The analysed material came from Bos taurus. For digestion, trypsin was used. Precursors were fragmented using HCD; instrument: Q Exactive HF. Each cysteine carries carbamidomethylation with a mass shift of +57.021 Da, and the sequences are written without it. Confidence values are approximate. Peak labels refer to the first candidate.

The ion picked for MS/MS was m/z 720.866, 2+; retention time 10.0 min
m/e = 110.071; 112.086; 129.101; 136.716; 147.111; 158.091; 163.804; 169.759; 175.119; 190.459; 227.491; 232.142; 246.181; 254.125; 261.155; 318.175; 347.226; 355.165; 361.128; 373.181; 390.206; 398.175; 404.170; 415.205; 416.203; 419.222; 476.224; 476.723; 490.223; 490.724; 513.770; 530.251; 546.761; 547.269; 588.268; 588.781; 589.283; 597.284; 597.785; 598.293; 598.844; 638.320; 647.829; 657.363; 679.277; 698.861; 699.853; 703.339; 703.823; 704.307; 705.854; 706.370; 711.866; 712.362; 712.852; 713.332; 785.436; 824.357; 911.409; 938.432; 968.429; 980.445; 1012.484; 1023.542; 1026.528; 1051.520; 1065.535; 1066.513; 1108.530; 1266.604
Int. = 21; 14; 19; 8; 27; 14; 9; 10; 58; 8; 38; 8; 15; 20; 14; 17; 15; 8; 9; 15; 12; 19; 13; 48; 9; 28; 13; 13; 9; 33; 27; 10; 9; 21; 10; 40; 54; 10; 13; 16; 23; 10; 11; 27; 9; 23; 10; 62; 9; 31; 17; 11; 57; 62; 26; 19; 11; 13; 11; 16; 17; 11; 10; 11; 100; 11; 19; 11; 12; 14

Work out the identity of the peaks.
175.12 y1+, 232.14 y2+, 390.21 y4+, 785.44 y8+, 1026.53 y11+, 513.77 y11++, 415.21 b5+, 713.33 b9+, 938.43 b11+, 1051.52 b12+, 1108.53 b13+, 1266.60 b15+, 158.09 y1-NH3+, 373.18 y4-NH3+, 398.18 b5-NH3+, 711.87 precursor-H2O++, 712.36 precursor-NH3++, 112.09 imm. R-NH3

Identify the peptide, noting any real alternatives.
SGGGRPGSGPQLGTGR, high, 99%

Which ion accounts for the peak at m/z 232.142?
m/z 232.142 corresponds to y2+, i.e. the last 2 residues (GR), charge 1+.

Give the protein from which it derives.
GIPC PDZ domain containing family member 1 (GIPC1, E1BJQ7), residues 225 to 240.

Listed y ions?
y1, y2, y4, y8 and y11.

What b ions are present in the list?
b5, b9, b11, b12, b13 and b15.